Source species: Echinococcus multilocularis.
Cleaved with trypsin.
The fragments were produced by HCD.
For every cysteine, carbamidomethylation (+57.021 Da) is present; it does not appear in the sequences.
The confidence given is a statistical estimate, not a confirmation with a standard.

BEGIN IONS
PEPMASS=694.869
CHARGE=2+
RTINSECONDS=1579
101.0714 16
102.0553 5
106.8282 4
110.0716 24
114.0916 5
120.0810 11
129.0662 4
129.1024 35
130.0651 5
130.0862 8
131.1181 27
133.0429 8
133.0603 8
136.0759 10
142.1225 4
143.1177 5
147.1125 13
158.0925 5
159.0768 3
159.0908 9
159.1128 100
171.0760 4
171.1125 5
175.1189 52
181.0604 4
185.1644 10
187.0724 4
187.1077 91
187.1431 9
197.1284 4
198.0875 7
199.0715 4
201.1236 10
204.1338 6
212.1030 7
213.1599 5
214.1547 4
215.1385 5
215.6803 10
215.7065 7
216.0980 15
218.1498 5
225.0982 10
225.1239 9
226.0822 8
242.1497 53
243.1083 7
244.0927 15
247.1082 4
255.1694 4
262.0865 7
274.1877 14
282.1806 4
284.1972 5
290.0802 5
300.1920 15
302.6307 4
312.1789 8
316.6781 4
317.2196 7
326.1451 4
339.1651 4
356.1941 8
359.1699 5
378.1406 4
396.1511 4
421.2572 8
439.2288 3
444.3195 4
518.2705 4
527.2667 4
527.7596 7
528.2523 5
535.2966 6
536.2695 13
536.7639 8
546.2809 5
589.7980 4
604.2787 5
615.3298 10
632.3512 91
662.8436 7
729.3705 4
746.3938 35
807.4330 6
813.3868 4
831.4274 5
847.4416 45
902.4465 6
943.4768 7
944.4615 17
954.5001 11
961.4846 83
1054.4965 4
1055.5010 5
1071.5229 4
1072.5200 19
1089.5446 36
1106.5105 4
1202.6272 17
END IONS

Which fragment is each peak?
- y1 +R, 175.1189
- y2 +V, 274.1877
- y3 +F, 421.2572
- y4 +N, 535.2966
- y5 +P, 632.3512
- y6 +N, 746.3938
- y7 +T, 847.4416
- y8 +N, 961.4846
- y9 +Q, 1089.5446
- y10 +L, 1202.6272
- b2 +SV, 187.1077
- b3 +L, 300.1920
- y1-NH3, 158.0925
- y4-NH3, 518.2705
- y5-NH3, 615.3298
- y6-NH3, 729.3705
- y8-H2O, 943.4768
- y8-NH3, 944.4615
- y9-H2O, 1071.5229
- y9-NH3, 1072.5200
- y9-H2O^2, 536.2695
- y9-NH3^2, 536.7639
- b3-H2O, 282.1806
- a2, 159.1128
- internal VL-CO, 185.1644
- internal NT-H2O, 198.0875
- internal NP, 212.1030
- internal VL, 213.1599
- internal LQ-CO, 214.1547
- internal NT, 216.0980
- internal LQ, 242.1497
- internal QN, 243.1083
- internal NPN, 326.1451
- internal LQN, 356.1941
- internal PNF, 359.1699
- imm Q, 101.0714
- imm F, 120.0810

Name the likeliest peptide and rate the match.
* SVLQNTNPNFVR (prob. 0.99)

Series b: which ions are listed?
b2 and b3.

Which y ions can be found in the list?
y1, y2, y3, y4, y5, y6, y7, y8, y9 and y10.

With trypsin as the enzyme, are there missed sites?
No, none.